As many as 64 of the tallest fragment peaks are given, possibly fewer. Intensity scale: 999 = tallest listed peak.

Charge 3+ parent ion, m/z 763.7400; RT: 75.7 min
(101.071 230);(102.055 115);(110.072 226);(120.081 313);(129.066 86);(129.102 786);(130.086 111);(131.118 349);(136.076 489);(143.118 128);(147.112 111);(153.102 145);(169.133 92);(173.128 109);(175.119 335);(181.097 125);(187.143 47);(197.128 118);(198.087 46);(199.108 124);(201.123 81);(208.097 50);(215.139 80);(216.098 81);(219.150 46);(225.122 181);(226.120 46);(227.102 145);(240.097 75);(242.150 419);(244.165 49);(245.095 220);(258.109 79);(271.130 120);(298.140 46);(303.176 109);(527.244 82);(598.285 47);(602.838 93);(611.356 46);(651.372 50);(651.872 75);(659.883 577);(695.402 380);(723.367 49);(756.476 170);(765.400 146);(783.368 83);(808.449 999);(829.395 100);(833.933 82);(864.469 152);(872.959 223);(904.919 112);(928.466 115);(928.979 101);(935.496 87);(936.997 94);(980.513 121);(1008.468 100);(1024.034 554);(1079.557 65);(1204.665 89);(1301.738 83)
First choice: LQSSQEPEAPPPRDVALLQGR via the M+1 peak (confidence 90%)
Modifications: none; Elemental formula: C98H162N30O33; Theoretical neutral mass: 2287.1921 Da; Backbone bonds with an ion: 9 of 20; Protein match: Melanoma-associated antigen D2 (MAGED2, Q9UNF1); Species: Homo sapiens
Annotated peaks:
808.449  y15^2+
659.883  y12^2+
1024.034  y19^2+
242.150  b2
695.402  y13^2+
175.119  y1
101.071  imm Q
225.122  b2-NH3
756.476  y7
227.102  int. EP
199.108  int. EP-CO
980.513  y18^2+
102.055  imm E
936.997  y17^2+
602.838  y11-NH3^2+
1301.738  y12-NH3
527.244  b5-NH3
216.098  int. QS
258.109  int. QE
651.872  y12-NH3^2+ isotope
240.097  int. QE-H2O
1079.557  y20-NH3^2+
651.372  y12-NH3^2+
198.087  int. QS-H2O
298.140  int. PEA
611.356  y11^2+

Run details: The sample under study is from Homo sapiens. Sample details: material: primary fibroblasts; treatment: interleukin 1-beta; extract: cytoplasmic fraction; method: Q Exactive, data-dependent, label-free. The protease used was trypsin. The fragments were produced by HCD.